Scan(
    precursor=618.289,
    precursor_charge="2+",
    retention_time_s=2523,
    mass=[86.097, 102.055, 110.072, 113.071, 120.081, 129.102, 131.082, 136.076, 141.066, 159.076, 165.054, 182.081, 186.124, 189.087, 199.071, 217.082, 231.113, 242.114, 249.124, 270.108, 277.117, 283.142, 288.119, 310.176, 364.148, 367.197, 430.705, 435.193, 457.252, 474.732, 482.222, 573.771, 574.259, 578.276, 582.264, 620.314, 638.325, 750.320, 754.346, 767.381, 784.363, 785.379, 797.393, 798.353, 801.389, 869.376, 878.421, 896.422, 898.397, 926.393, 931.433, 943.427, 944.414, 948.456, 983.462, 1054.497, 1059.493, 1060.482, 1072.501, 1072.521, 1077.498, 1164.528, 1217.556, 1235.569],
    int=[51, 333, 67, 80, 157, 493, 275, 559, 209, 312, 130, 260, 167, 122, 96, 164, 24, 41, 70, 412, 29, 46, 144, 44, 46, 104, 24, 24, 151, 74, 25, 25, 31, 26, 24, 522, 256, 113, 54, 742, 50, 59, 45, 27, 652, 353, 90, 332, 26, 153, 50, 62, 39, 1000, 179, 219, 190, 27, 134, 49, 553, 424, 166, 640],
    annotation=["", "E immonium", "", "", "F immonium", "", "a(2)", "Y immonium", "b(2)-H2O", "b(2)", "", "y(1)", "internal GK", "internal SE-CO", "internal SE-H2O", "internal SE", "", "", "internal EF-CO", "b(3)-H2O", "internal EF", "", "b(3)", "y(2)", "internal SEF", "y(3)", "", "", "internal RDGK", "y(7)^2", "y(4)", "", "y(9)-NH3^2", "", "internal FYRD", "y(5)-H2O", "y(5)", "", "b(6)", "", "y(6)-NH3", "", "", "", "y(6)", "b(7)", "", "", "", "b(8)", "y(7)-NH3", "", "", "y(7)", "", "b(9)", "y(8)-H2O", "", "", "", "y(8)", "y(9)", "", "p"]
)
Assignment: ASEFYRDGKY (near certain, 99%)
Modified residues: none | Molecular formula: C56H78N14O18 | Calculated mass: 1234.5619 Da | Explained intensity: 74% | Bond coverage: 9 of 9 | Protein: Gamma-enolase (ENO2, P09104) | Protein positions: 248-257 | Order not shown by the fragments: none

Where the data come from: The origin of the sample is Homo sapiens. Experimental condition: extract: MHC class I immunoprecipitated peptides. There was no protease digestion in this experiment. Spectrometer: orbitrap.